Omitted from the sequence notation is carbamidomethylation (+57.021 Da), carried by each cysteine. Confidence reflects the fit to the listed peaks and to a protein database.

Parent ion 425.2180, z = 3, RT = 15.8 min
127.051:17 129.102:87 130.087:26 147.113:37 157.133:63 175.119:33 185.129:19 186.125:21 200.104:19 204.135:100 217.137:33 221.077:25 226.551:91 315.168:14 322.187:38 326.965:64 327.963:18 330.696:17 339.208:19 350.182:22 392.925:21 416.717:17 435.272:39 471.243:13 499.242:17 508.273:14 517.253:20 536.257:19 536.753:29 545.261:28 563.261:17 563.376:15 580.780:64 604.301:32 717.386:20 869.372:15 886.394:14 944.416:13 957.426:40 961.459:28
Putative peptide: LAQDERDLEGK, 99%
Modified residues: none | Chemical formula: C52H88N16O21 | Bonds covered: 7 of 10 | Protein: Elongation factor 2 (FOMPIDRAFT_1023239, S8E972) | Neutral mass: 1272.632 Da | Residues the ladder does not order: D4-E5, R6-L8
Annotated peaks: y1-H2O = 129.102 | y1-NH3 = 130.087 | y1 = 147.113 | a2 = 157.133 | b2 = 185.129 | y2-H2O = 186.125 | y2 = 204.135 | y3-H2O = 315.168 | b8²⁺ = 471.243 | y9-H2O²⁺ = 536.257 | y9-NH3²⁺ = 536.753 | y9²⁺ = 545.261 | y10²⁺ = 580.780 | y6 = 717.386 | y8 = 961.459

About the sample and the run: The sample was sourced from Fomitopsis pinicola. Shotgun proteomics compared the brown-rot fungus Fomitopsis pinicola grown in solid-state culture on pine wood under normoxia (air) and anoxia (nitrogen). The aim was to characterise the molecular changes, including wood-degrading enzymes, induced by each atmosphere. Digest: trypsin. MS/MS acquired on Orbitrap Exploris 480.